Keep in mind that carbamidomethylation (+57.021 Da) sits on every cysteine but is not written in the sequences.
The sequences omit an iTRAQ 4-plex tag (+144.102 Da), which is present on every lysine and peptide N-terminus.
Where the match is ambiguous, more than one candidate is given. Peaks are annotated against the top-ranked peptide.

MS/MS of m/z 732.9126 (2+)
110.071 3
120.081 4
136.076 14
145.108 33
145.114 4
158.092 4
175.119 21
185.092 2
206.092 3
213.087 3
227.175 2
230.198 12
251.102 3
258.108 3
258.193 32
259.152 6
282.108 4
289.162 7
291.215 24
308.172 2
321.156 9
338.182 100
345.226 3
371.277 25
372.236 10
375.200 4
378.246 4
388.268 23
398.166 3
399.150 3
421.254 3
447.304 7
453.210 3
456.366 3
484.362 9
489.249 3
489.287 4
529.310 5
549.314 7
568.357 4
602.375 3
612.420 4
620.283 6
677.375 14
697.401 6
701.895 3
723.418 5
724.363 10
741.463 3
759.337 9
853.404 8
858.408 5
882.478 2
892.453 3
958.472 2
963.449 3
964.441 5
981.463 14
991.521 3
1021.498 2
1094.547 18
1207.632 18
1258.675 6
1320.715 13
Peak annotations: 175.119: y1 +R | 338.182: y2 +Y | 453.210: y3 +D | 724.363: y6 +SAL | 853.404: y7 +E | 981.463: y8 +Q | 1094.547: y9 +I | 1207.632: y10 +I | 258.193: b1 +I | 371.277: b2 +I | 484.362: b3 +I | 612.420: b4 +Q | 741.463: b5 +E | 158.092: y1-NH3 | 321.156: y2-NH3 | 963.449: y8-H2O | 964.441: y8-NH3 | 230.198: a1 | 456.366: a3 | 227.175: int II | 258.108: int QE | 136.076: immonium Y | 145.108: cleaved tag
Call: IIIQESALDYR
Confidence: 99%
PTMs: only the fixed ones
Precursor mass error: +0.0 ppm
Share of listed intensity explained: 61%
Stretches of unproven order: S6-L8

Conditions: The sample comes from Mus musculus. Sample details: material: sperm; itraq mix: Cmtm4 knockout and wild type. enzyme=trypsin. Instrument for these spectra: Q Exactive.